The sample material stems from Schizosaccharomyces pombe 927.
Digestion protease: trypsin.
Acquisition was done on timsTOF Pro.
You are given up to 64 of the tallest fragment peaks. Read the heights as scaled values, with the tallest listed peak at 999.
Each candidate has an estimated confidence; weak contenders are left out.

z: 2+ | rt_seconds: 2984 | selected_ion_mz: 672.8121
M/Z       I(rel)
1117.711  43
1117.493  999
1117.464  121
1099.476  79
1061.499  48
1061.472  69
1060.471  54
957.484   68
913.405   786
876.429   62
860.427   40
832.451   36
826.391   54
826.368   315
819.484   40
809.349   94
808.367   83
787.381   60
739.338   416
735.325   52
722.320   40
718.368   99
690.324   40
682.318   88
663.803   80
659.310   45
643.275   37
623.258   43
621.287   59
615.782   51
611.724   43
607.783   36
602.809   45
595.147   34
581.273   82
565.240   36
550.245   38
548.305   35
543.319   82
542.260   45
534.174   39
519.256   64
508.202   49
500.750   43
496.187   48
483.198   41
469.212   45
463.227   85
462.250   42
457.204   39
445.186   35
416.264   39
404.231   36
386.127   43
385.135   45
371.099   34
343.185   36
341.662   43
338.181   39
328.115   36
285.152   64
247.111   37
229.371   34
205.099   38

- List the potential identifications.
  NIGFSSGTNEYR (99%)

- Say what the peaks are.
  int GF	205.10
b3	285.15
y2	338.18
y8^2	457.20
int TNEY	508.20
b5	519.26
y10-H2O^2	550.25
y4	581.27
y11^2	615.78
precursor-H2O^2	663.80
y5	682.32
y6-NH3	722.32
y6	739.34
y7-H2O	808.37
y7-NH3	809.35
y7	826.37
y8	913.41
y9	1060.47
y9 M+1	1061.47
y10-H2O	1099.48
y10	1117.49

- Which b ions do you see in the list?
  b3 and b5.